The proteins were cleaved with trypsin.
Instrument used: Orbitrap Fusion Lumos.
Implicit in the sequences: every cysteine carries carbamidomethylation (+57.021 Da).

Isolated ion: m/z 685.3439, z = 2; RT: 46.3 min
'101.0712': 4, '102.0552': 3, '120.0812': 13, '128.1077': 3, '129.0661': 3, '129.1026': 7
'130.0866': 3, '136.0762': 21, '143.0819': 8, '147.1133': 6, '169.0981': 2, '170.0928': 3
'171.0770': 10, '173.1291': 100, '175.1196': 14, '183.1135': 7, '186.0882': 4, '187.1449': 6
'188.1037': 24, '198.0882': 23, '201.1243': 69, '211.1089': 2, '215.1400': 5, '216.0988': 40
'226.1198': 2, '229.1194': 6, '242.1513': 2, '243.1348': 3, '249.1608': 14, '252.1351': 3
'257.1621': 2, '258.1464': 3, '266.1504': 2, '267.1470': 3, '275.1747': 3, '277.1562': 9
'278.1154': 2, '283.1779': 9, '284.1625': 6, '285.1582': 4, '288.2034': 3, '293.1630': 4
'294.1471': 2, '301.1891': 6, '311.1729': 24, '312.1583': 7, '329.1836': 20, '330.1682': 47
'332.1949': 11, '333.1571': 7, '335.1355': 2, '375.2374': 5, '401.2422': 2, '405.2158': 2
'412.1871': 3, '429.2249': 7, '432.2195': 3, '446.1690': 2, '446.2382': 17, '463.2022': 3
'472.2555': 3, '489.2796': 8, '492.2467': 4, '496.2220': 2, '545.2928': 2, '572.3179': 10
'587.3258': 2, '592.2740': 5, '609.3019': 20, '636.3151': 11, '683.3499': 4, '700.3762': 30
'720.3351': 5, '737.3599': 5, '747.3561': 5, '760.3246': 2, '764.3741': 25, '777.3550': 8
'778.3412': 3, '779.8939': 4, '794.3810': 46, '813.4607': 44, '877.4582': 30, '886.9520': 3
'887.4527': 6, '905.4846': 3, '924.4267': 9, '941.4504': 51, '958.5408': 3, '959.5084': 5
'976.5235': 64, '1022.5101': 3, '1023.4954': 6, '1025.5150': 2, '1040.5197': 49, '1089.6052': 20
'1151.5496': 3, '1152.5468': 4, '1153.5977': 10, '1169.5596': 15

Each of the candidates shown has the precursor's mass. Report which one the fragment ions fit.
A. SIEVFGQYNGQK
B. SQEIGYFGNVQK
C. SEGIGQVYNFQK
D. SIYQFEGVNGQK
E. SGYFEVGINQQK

A = SIEVFGQYNGQK. Matched b and y ions stand at 12 for A, 3 for B, 4 for C, 7 for D and 2 for E.

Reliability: 99%
Peak labels: 101.07 Imm-Q, 102.06 Imm-E, 120.08 Imm-F, 129.10 y(1)-H2O, 130.09 y(1)-NH3, 136.08 Imm-Y, 147.11 y(1), 173.13 a(2), 183.11 b(2)-H2O, 186.09 int GQ, 201.12 b(2), 211.11 int EV-H2O, 215.14 int IE-CO, 229.12 int EV, 243.13 int IE, 257.16 y(2)-H2O, 258.15 y(2)-NH3, 275.17 y(2), 278.12 int YN, 312.16 b(3)-H2O, 330.17 b(3), 332.19 y(3), 333.16 int FGQ, 335.14 int YNG, 446.24 y(4), 496.22 int FGQY, 592.27 y(5)-NH3, 609.30 y(5), 720.34 y(6)-NH3, 737.36 y(6), 777.36 y(7)-NH3, 794.38 y(7), 924.43 y(8)-NH3, 941.45 y(8), 1023.50 y(9)-NH3, 1040.52 y(9), 1151.55 y(10)-H2O, 1152.55 y(10)-NH3, 1169.56 y(10)